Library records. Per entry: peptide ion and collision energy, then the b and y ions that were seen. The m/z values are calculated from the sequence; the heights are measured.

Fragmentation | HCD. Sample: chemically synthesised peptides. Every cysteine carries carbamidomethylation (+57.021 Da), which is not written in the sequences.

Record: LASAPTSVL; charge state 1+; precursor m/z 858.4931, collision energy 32
m=132.102;h=1 y1
m=185.128;h=10 b2
m=231.170;h=4 y2
m=272.160;h=16 b3
m=318.202;h=6 y3
m=343.198;h=7 b4
m=419.250;h=4 y4
m=440.250;h=5 b5
m=516.303;h=100 y5
m=541.298;h=3 b6
m=587.340;h=8 y6
m=628.330;h=3 b7
m=674.372;h=1 y7
m=727.398;h=3 b8
m=745.409;h=1 y8

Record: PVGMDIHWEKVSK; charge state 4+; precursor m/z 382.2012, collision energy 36
m=147.113;h=48 y1
m=197.128;h=27 b2
m=234.145;h=100 y2
m=254.150;h=43 b3
m=305.168;h=5 y7^3+
m=333.213;h=26 y3
m=457.248;h=33 y7^2+
m=461.308;h=16 y4
m=500.217;h=22 b5
m=513.790;h=2 y8^2+
m=571.304;h=5 y9^2+
m=590.351;h=18 y5
m=613.301;h=2 b6
m=665.335;h=2 y11^2+
m=750.360;h=3 b7
m=776.430;h=34 y6
m=913.489;h=11 y7

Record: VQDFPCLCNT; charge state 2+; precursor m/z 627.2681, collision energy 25
m=228.134;h=100 b2
m=343.161;h=83 b3
m=394.139;h=4 y3
m=490.230;h=32 b4
m=747.313;h=34 b6
m=764.307;h=18 y6
m=860.397;h=14 b7
m=911.375;h=3 y7
m=1020.428;h=6 b8
m=1026.402;h=3 y8